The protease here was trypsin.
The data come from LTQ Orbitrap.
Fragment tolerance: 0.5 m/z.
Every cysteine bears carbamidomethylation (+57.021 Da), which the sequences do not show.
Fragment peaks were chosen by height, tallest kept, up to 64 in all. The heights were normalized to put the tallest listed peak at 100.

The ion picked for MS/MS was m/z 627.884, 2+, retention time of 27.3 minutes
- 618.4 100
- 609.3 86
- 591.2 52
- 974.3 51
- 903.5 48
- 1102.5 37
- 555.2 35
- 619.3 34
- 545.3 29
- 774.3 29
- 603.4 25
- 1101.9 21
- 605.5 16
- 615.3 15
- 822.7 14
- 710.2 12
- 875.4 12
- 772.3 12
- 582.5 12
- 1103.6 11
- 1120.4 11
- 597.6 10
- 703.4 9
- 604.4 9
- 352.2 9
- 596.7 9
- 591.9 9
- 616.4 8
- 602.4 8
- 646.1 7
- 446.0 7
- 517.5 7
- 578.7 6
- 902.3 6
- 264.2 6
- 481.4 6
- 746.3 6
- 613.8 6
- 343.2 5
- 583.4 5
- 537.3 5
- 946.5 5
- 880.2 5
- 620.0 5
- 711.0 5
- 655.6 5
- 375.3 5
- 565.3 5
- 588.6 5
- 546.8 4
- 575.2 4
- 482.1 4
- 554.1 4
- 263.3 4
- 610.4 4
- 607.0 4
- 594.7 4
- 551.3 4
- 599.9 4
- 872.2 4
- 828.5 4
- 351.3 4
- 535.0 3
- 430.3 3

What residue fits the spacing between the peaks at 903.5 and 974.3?
The spacing comes out at 70.8. That corresponds to alanine (A), residue mass 71.0.

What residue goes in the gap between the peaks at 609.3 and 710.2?
The distance between the peaks is 100.9, which fits the residue mass of threonine (T), 101.0.

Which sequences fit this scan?
R[+6.0201]IVAVTGAEAQK[+6.0201]
Est. probability: 0.99

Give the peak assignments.
y_3 (352.2), b_3 (375.3), b_4 (446.0), b_5 (545.3), y_11++ (546.8), y_6 (609.3), y_6 iso1 (610.4), b_7 (703.4), y_7 (710.2), b_8 (774.3), a_9 (875.4), b_9 (903.5), a_10 (946.5), b_10 (974.3), b_11 (1102.5), b_11 iso1 (1103.6)

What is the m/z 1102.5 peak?
The peak at m/z 1102.5 is b_11: the first 11 residues (RIVAVTGAEAQ), charge 1+.

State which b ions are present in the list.
b3, b4, b5, b7, b8, b9, b10 and b11.